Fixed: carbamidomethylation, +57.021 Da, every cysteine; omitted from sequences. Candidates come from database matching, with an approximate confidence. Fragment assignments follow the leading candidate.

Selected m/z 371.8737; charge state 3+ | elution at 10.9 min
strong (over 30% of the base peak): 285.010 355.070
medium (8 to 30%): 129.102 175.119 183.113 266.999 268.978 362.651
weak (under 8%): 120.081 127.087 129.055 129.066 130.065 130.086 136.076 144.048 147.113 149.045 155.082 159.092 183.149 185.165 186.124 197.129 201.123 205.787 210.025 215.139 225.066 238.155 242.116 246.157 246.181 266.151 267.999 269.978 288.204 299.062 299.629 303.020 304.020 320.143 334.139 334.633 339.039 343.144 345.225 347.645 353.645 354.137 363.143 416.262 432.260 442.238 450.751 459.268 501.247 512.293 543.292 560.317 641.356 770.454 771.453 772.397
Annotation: 147.113 (y1), 246.181 (y2), 432.260 (y3), 560.317 (y4), 772.397 (y6), 450.751 (y7++), 129.102 (y1-H2O), 130.086 (y1-NH3), 543.292 (y4-NH3), 442.238 (y7-NH3++), 186.124 (a2), 159.092 (imm. W)
Candidates, best first: {"NVKPDQWVK": "90%"}
PTMs: none | Calculated mass: 1112.5978 Da | Precursor mass error: +1.3 ppm | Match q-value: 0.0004 | Protein: Puromycin-sensitive aminopeptidase (NPEPPS, P55786) | Taxon: Homo sapiens | Neutral mass: 1112.599 Da

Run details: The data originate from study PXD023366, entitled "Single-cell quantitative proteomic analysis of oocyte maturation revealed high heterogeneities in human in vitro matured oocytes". Sampled organism(s): Homo sapiens. Single oocytes lysed in RapiGest, reduced with DTT, alkylated with iodoacetamide, digested with trypsin, desalted on StageTips; label-free LC-MS/MS on a Q Exactive HF. The sample: material: oocyte (single cell); time: germinal vesicle stage; treatment: none (immature). Enzymatic digestion was performed using trypsin. Spectra were acquired by HCD fragmentation; the instrument was Q Exactive HF.